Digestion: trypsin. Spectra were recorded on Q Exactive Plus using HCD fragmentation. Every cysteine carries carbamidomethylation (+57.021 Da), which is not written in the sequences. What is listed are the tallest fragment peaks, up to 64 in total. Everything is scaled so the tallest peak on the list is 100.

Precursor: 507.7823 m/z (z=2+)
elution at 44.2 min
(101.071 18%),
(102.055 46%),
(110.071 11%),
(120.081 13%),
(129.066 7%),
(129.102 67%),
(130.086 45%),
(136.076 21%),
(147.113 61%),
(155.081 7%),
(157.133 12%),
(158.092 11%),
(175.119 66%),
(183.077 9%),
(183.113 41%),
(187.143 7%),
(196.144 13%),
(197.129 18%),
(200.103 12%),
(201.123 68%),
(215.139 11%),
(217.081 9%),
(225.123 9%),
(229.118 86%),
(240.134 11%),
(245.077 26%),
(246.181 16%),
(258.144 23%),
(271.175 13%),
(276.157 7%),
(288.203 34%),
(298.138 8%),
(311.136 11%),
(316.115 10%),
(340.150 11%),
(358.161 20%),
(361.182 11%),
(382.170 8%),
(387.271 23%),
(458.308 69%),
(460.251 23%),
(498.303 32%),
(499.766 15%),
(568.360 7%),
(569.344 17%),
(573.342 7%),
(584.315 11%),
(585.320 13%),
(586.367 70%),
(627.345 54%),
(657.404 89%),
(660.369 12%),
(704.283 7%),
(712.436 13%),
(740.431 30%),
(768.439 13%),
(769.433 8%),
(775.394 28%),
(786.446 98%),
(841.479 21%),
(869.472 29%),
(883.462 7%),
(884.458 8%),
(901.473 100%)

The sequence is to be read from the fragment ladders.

The neutral mass of the precursor (m/z 507.7823, 2+) is 1013.550 Da.

Starting from water plus a proton (19.018), the y series reads from the C-terminus:
y1 175.119: +156.101 = R
y2 288.203: +113.084 = L/I
y3 387.271: +99.068 = V
y4 458.308: +71.037 = A
y5 586.367: +128.059 = Q
y6 657.404: +71.037 = A
y7 786.446: +129.042 = E
y8 901.473: +115.027 = D
Between the last y ion and the whole peptide (MH+): 113.08 = L/I

b series, N-terminal end first, starting from the mass of a proton (1.007):
b2 229.118: +228.111 = a gap consistent with D + L/I, or E + V, or M + P
b3 358.161: +129.043 = E

Sequence matched: LDEAQAVLR (theoretical mass 1013.551 Da). Note that the steps do not separate L from I.

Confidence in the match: 99%
Assignments:
- y8, 901.473
- y7, 786.446
- y6, 657.404
- b2, 229.118
- y5, 586.367
- y4, 458.308
- a2, 201.123
- y1, 175.119
- immonium E, 102.055
- y2, 288.203
- DE internal, 245.077
- y3, 387.271
- b3, 358.161
- immonium Q, 101.071
- y5-NH3, 569.344
- y7-H2O, 768.439
- y2-NH3, 271.175
- AQ internal, 200.103
- b3-H2O, 340.150
- y1-NH3, 158.092
- DEA internal, 316.115
- DE-CO internal, 217.081
- y8-H2O 13C, 884.458
- y8-H2O, 883.462